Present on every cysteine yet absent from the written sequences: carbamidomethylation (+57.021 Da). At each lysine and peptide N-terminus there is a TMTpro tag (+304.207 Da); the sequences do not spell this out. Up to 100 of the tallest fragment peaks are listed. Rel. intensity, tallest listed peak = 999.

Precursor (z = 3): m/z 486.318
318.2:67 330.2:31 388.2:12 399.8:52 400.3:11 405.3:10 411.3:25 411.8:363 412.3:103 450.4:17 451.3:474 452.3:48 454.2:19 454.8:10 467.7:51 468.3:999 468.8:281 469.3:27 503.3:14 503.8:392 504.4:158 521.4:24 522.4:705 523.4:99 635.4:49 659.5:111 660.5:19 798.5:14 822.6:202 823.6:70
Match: LLQYLAK
Est. probability: 99%
PTMs: only the fixed ones; Elemental formula: C57[13C]14H119N11[15N]4O16; Calculated monoisotopic mass: 1455.9310 Da; Share of listed intensity explained: 83%; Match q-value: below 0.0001; Taxon: Streptomyces formicae; Residues whose order the peaks leave open: L1-Q3
Fragment annotation:
318.2  y3^2
330.2  b3^2
399.8  y4^2
411.8  b4^2
451.3  y1
452.3  y1+i
468.3  b5^2
503.8  b6^2
522.4  y2
523.4  y2+i
635.4  y3
659.5  b3
660.5  b3+i
798.5  y4
822.6  b4
823.6  b4+i

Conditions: The sample was sourced from Streptomyces formicae. Sample details: material: whole-cell biomass; medium: SFM agar; time: 5 days growth. Proteolysis was carried out with trypsin. The fragmentation method was CID, and the measurements were made on Orbitrap Eclipse. Fragment tolerance: 0.5 m/z.